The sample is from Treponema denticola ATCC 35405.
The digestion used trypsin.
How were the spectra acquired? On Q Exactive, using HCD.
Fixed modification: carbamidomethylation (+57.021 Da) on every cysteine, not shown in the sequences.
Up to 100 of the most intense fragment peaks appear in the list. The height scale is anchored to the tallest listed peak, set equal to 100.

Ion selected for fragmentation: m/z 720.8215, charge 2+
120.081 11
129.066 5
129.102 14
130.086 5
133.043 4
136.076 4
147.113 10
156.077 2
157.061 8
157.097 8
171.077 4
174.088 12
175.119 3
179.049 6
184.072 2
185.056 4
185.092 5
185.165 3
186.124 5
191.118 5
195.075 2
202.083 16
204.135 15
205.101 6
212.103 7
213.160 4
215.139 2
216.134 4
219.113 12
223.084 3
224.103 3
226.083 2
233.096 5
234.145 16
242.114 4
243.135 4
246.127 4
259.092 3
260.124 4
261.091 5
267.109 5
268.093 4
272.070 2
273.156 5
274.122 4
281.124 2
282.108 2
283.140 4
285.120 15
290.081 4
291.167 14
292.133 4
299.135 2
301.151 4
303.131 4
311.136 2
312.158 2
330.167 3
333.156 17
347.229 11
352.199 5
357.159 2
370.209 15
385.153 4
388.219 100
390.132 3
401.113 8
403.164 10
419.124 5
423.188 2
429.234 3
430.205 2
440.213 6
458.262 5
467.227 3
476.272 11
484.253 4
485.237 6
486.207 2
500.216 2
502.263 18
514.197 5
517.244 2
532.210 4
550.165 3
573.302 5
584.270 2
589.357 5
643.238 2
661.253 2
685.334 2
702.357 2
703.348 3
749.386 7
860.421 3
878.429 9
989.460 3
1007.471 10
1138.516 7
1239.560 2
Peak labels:
y1 147.113
y2 234.145
y3 347.229
y4 476.272
y5 589.357
y6 749.386
y7 878.429
y8 1007.471
y9 1138.516
y10 1239.560
b2 202.083
b3 303.131
y1-H2O 129.102
y1-NH3 130.086
y2-H2O 216.134
y4-H2O 458.262
y7-H2O 860.421
y8-H2O 989.460
b2-H2O 184.072
b2-NH3 185.056
b3-H2O 285.120
a2 174.088
internal ELS-H2O 312.158
internal ELS 330.167
internal ECI-H2O 385.153
internal MEE 390.132
internal EEC-H2O 401.113
internal ECI 403.164
internal EEC 419.124
internal EECI 532.210
internal MEEC 550.165
imm. C(cam) 133.043
Possible sequences: {"NSTMEECIELSK": "high"}
Mass error: +0.8 ppm
Intensity explained: 34%
Cleavages seen: 10 of 11
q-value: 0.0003
Protein match: glutamate formimidoyltransferase (TDE_0296, Q73QZ7)
Residues: 99-110
Taxon: Treponema denticola
Measured neutral mass: 1439.628 Da